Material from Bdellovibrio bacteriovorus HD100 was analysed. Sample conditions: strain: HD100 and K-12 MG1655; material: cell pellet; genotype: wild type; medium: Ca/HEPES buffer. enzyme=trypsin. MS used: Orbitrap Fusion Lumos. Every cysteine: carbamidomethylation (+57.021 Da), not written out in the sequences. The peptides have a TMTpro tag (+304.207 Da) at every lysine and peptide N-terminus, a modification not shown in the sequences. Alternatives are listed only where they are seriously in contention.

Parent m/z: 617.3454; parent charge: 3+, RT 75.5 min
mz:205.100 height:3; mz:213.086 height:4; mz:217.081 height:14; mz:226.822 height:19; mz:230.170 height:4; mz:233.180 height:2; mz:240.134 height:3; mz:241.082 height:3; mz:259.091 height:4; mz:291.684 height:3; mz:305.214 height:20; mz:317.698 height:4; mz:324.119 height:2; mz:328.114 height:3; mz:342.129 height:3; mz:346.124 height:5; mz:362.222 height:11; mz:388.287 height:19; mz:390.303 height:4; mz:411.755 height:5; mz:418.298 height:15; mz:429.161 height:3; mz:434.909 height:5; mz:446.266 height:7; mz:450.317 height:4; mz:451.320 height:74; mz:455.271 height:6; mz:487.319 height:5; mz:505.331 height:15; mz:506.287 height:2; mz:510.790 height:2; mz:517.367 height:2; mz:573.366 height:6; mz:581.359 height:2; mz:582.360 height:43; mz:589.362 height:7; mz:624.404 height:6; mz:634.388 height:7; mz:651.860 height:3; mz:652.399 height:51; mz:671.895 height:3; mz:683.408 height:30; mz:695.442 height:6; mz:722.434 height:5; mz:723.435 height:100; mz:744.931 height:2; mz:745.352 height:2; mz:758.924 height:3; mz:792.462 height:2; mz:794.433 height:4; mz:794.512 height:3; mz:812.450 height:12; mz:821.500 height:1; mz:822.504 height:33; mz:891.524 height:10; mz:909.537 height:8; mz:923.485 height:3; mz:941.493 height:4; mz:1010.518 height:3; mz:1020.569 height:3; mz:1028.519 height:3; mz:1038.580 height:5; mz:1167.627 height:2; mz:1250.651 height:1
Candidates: {"LSFAVSEETMK": "99%"}
Share of listed intensity explained: 78%
Backbone bonds with an ion: 10 of 10
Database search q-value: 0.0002
Protein: Aspartate aminotransferase (aspC, Q6MQ59)
Protein positions: 376-386
Observed mass: 1849.014 Da
Peaks accounted for:
723.44 b4
451.32 y1
652.40 b3
582.36 y2
822.50 b5
683.41 y3
305.21 whole tag
505.33 b2
418.30 b1
217.08 int(SE)
812.45 y4
891.52 b6-H2O
909.54 b6
634.39 b3-H2O
695.44 a4
624.40 a3
346.12 int(SEE)
1038.58 b7
487.32 b2-H2O
390.30 a1
794.43 y4-H2O
259.09 int(EE)
941.49 y5
794.51 a5
1028.52 y6
1010.52 y6-H2O
328.11 int(SEE-H2O)
1020.57 b7-H2O
241.08 int(EE-H2O)
291.68 y2 2+
923.49 y5-H2O
1167.63 b8
1250.65 b9-H2O